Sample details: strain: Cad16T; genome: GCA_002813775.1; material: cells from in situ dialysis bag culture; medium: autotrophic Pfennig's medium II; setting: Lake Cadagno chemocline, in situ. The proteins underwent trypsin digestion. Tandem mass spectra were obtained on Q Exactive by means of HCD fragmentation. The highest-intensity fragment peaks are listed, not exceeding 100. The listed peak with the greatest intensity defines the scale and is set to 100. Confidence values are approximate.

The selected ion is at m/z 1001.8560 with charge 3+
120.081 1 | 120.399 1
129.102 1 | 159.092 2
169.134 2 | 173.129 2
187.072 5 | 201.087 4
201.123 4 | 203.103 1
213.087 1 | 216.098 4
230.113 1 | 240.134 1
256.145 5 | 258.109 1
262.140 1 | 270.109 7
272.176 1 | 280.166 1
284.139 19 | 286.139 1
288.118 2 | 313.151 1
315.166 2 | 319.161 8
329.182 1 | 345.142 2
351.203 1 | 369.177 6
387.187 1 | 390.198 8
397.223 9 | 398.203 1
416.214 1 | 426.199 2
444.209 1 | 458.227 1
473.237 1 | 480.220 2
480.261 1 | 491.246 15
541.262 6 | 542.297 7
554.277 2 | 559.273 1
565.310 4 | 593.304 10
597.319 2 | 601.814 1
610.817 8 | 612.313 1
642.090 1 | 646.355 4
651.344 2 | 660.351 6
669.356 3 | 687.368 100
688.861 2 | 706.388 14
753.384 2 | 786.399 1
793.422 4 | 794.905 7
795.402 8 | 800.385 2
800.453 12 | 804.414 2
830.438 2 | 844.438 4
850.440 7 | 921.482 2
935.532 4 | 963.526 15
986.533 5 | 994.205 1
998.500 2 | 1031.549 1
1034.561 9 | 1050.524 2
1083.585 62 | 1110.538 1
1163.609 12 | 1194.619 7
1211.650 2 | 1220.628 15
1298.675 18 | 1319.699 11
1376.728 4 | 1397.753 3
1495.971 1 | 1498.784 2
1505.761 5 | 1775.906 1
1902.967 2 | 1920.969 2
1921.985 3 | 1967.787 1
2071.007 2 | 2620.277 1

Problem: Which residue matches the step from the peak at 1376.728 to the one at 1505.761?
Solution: The spacing of 129.033 matches glutamate (E), whose residue mass is 129.043.

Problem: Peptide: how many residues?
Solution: Peptide length = 30 residues.

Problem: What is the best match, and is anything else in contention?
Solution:
1. IGGDHLISGLAEGVGETVSQPWIPVTAGDK, very strong

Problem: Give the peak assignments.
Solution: 262.14 y2+ | 319.16 y3+ | 390.20 y4+ | 491.25 y5+ | 687.37 y7+ | 800.45 y8+ | 986.53 y9+ | 1083.59 y10+ | 542.30 y10++ | 1211.65 y11+ | 1298.68 y12+ | 1397.75 y13+ | 1498.78 y14+ | 480.22 b5+ | 593.30 b6+ | 706.39 b7+ | 793.42 b8+ | 850.44 b9+ | 963.53 b10+ | 1034.56 b11+ | 1163.61 b12+ | 1220.63 b13+ | 610.82 b13++ | 1319.70 b14+ | 660.35 b14++ | 1376.73 b15+ | 688.86 b15++ | 1505.76 b16+ | 753.38 b16++ | 1920.97 b20+ | 129.10 y1-H2O+ | 473.24 y5-H2O+ | 669.36 y7-H2O+ | 1194.62 y11-NH3+ | 597.32 y11-H2O++ | 601.81 b13-H2O++ | 651.34 b14-H2O++ | 794.91 b17-H2O++ | 844.44 b18-H2O++ | 1902.97 b20-H2O+ | 565.31 a6+ | 935.53 a10+ | 173.13 internal-IS-CO | 187.07 internal-EG | 201.09 internal-AE | 201.12 internal-IS | 216.10 internal-SQ | 230.11 internal-TAG | 256.15 internal-PW-CO | 258.11 internal-AEG | 270.11 internal-GET-H2O | 284.14 internal-PW | 286.14 internal-EGV | 288.12 internal-GET | 313.15 internal-SQP | 315.17 internal-VSQ | 329.18 internal-SGLA | 345.14 internal-TAGD | 387.19 internal-VGET | 397.22 internal-PWI | 416.21 internal-TVSQ | 541.26 internal-PVTAGD | 159.09 W immonium | 795.40 b17-H2O++ 13C | 1921.99 b20+ 13C

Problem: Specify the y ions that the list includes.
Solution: y2, y3, y4, y5, y7, y8, y9, y10, y11, y12, y13 and y14.